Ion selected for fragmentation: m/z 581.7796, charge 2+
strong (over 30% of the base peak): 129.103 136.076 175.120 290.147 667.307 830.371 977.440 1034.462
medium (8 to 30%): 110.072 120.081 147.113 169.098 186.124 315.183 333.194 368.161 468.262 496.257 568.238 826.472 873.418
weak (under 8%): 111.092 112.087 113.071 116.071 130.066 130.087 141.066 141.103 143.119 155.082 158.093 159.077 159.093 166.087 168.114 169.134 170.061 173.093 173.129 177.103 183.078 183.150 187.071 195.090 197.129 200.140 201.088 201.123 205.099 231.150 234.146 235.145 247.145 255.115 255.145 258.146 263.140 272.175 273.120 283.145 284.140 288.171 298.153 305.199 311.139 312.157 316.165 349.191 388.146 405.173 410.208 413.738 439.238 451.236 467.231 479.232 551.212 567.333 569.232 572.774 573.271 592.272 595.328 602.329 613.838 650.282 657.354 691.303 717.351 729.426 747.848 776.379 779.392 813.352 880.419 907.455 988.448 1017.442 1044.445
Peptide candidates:
- KGFYVYDDR (firm)
PTMs: none
Error: -0.7 ppm
Share of listed intensity explained: 68%
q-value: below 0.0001
Annotation: y1 at 175.120; y2 at 290.147; y3 at 405.173; y4 at 568.238; y5 at 667.307; y6 at 830.371; y7 at 977.440; y8 at 1034.462; b2 at 186.124; b3 at 333.194; b4 at 496.257; b5 at 595.328; b7 at 873.418; b8 at 988.448; y1-NH3 at 158.093; y2-NH3 at 273.120; y3-NH3 at 388.146; y4-NH3 at 551.212; y5-NH3 at 650.282; y6-NH3 at 813.352; y8-NH3 at 1017.442; b2-H2O at 168.114; b2-NH3 at 169.098; b3-H2O at 315.183; b3-NH3 at 316.165; b4-NH3 at 479.232; a3 at 305.199; a4 at 468.262; a5 at 567.333; p-H2O^2+ at 572.774; p-NH3^2+ at 573.271; int(GF-CO) at 177.103; int(GF) at 205.099; int(YV-CO) at 235.145; int(YV) at 263.140; int(FY-CO) at 283.145; int(FY) at 311.139; int(GFY) at 368.161; int(FYV) at 410.208; int(GFYV) at 467.231; Imm-R-NH3 at 112.087; Imm-F at 120.081; Imm-Y at 136.076

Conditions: Proteolysis: trypsin. The fragments were produced by HCD.